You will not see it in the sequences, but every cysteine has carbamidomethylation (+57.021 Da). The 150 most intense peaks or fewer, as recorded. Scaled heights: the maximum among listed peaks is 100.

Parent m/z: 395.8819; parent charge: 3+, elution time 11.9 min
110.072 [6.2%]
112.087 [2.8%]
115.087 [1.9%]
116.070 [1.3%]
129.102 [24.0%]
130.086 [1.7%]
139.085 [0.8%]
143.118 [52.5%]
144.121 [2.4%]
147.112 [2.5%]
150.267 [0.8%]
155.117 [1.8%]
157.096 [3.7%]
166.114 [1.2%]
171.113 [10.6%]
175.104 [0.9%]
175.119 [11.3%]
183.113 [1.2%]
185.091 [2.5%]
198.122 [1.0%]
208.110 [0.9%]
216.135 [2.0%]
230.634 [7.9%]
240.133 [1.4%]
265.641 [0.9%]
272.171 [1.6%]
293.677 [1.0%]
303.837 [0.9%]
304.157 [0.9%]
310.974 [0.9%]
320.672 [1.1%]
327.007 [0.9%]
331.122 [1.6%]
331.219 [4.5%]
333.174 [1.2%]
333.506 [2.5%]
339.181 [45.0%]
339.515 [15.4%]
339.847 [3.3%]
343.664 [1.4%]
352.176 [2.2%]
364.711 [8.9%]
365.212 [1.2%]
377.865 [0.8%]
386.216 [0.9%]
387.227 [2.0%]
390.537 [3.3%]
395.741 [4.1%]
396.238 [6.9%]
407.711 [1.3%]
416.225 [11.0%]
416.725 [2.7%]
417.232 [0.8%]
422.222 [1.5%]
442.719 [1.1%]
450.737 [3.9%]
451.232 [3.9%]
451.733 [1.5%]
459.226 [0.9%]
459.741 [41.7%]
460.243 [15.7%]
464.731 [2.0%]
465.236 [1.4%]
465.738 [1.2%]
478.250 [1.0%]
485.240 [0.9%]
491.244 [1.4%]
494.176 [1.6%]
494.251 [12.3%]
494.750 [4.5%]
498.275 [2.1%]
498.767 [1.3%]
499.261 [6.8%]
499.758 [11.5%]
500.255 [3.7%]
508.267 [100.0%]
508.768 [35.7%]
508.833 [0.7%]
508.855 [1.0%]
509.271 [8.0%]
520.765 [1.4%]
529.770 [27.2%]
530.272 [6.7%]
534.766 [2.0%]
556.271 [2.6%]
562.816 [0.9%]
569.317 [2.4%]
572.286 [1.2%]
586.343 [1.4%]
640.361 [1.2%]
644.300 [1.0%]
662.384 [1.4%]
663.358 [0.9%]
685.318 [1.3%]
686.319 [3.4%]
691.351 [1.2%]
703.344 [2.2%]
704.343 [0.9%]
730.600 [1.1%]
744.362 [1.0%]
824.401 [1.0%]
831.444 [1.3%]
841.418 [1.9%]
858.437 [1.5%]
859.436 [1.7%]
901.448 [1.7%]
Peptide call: AVPSKNEERR [0.99]
Mass error: -1.9 ppm
Intensity explained: 71%
Bonds covered: 7 of 9
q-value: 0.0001
Order taken from the database: A1-V2, N6-E7
Peak annotations: 508.267: y8^2, 143.118: a2, 339.181: y8^3, 459.741: y7^2, 508.768: y8^2 isotope, 460.243: y7^2 isotope, 339.515: y8^3 isotope, 499.758: y8-NH3^2, 175.119: y1, 416.225: y6^2, 171.113: b2, 509.271: y8^2 2nd isotope, 230.634: y3^2, 499.261: y8-H2O^2, 331.219: y2, 451.232: y7-NH3^2, 450.737: y7-H2O^2, 157.096: int(PS-CO), 500.255: y8-NH3^2 isotope, 686.319: y5-NH3, 339.847: y8^3 2nd isotope, 112.087: imm R-NH3, 416.725: y6^2 isotope, 556.271: int(PSKNE), 185.091: int(PS), 144.121: a2 isotope, 352.176: y5^2, 703.344: y5, 216.135: int(SK), 901.448: y7-NH3, 451.733: y7-NH3^2 isotope, 343.664: y5-NH3^2, 407.711: y6-NH3^2, 831.444: y6, 685.318: int(PSKNEE), 166.114: y2^2, 198.122: int(SK-H2O), 704.343: y5 isotope

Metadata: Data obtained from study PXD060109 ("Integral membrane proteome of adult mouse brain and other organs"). The sample was taken from Mus musculus. The sample: genotype: wild type; material: skeletal muscle; extract: integral membrane fraction (carbonate-extracted); time: adult. Proteins were subjected to digestion with trypsin.